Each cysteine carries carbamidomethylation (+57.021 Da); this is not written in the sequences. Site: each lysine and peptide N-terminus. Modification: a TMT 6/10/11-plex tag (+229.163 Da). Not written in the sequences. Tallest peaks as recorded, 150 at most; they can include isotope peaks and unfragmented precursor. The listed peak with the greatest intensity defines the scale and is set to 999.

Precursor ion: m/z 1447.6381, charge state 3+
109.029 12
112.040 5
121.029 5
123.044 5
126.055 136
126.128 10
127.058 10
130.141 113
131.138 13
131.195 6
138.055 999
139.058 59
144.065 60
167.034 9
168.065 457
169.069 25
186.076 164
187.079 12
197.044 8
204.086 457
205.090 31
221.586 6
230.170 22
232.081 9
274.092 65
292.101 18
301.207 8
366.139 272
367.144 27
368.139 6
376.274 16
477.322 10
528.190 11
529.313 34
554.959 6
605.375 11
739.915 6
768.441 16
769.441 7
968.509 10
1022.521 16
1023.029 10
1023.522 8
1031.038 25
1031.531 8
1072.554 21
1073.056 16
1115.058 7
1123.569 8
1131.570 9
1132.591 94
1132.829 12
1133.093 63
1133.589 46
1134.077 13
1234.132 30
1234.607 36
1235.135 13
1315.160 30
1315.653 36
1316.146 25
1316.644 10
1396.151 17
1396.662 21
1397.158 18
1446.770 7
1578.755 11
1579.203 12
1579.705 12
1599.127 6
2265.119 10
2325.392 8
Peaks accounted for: HexNAc fragment (138.055); HexNAc (204.086); HexNAc-2H2O (168.065); HexHexNAc (366.139); HexNAc-H2O (186.076); reporter (130.141); Y1++ (1132.591); NeuAc-H2O (274.092); Y1++ 13C (1133.093); HexNAc fragment (144.065); HexNAc fragment 13C (139.058); Y1++ 13C2 (1133.589); Y3++ 13C (1315.653); b3+ (529.313); HexNAc 13C (205.090); Y2++ (1234.132); Y3++ (1315.160); HexHexNAc 13C (367.144); HexNAc-2H2O 13C (169.069); Y3++ 13C2 (1316.146); Y0++ (1031.038); tag ion (230.170); NeuAc (292.101); y1+ (376.274); y4+ (768.441); reporter (131.138); HexNAc-H2O 13C (187.079); Hex2HexNAc (528.190); y3+ (605.375); y2+ (477.322); y6+ (968.509); Y3++ 13C3 (1316.644); reporter (126.128); Y0++ 13C (1031.531); y4+ 13C (769.441)
Leading candidate: ALDN[Glycan:HexNAc5Hex6NeuAc1]SSLYAEYQTK selected as M+1 - 0.90
PTMs: an N-glycan of composition HexNAc5Hex6NeuAc1 on N4
Chemical formula: C173[13C]8H289N25[15N]2O93
Monoisotopic mass: 4338.8924 Da
Bond coverage: 6 of 13
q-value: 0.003
Precursor neutral mass: 4339.892 Da (M+1 peak)
Order taken from the database: A1-D3, N4-Y8, A9-E10

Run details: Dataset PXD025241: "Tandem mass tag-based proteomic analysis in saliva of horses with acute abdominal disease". Biological source: Equus caballus. Recorded for this sample: material: saliva; mixed conditions: acute abdominal disease and healthy horses with pooled internal standard. Proteolysis was carried out with trypsin. Instrument | Q Exactive Plus.